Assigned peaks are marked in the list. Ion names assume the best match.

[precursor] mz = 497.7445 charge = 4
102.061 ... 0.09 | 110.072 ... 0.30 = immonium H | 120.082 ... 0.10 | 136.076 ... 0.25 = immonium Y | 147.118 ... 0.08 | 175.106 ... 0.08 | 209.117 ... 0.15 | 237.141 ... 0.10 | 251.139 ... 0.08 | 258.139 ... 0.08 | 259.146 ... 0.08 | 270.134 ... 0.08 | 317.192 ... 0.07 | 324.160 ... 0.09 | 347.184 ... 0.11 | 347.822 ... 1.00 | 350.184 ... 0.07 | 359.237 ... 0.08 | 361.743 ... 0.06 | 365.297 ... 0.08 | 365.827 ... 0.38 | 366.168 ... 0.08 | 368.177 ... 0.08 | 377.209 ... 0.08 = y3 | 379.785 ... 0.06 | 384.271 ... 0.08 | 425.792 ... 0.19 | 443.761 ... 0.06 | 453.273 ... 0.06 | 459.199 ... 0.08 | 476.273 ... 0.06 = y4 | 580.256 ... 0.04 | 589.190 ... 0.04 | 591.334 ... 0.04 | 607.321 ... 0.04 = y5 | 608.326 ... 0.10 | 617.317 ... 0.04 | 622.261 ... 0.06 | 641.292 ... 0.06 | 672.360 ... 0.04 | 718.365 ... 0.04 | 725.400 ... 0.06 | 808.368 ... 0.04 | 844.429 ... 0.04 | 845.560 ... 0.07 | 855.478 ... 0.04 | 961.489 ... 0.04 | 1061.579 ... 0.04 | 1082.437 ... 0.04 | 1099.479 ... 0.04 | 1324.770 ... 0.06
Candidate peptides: {"YAHDYDGPIIVHMVTEK": 0.60}

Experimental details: organism=Corynebacterium glutamicum ATCC 13032. The sample: strain: ATCC 13032; genotype: wild type; material: cells; medium: glucose minimal medium; time: late exponential phase; treatment: regular iron; dose: 36 µM iron. Protein cleavage by trypsin. Spectra from TripleTOF 6600.